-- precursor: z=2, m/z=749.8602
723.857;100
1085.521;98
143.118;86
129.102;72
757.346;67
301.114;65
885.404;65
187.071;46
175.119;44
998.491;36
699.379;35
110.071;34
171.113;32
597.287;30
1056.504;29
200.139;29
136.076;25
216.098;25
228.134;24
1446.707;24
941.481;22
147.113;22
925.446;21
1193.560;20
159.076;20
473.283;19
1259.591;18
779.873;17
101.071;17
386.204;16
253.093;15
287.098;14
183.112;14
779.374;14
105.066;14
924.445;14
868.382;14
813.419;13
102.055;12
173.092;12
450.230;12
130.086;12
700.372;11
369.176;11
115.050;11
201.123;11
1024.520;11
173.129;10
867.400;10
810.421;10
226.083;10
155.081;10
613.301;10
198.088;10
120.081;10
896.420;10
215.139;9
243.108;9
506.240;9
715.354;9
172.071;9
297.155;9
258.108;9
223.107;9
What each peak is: 175.119 y(1) +R; 450.230 y(4) +SST; 757.346 y(7) +GSY; 885.404 y(8) +Q; 998.491 y(9) +L; 1085.521 y(10) +S; 187.071 b(2) +GE; 301.114 b(3) +N; 867.400 y(8)-H2O; 868.382 y(8)-NH3; 597.287 b(6)-NH3; 159.076 a(2); 386.204 int(SLQG); 101.071 immonium Q; 102.055 immonium E; 136.076 immonium Y
Peptide call: GENISLQGSYSSTR, near certain
Molecular formula: C61H99N19O25; Backbone bonds with an ion: 8 of 13; Precursor neutral mass: 1497.706 Da

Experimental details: Biological source: Drosophila melanogaster. Proteolysis was carried out with trypsin. Fragmentation: HCD; instrument: Q Exactive.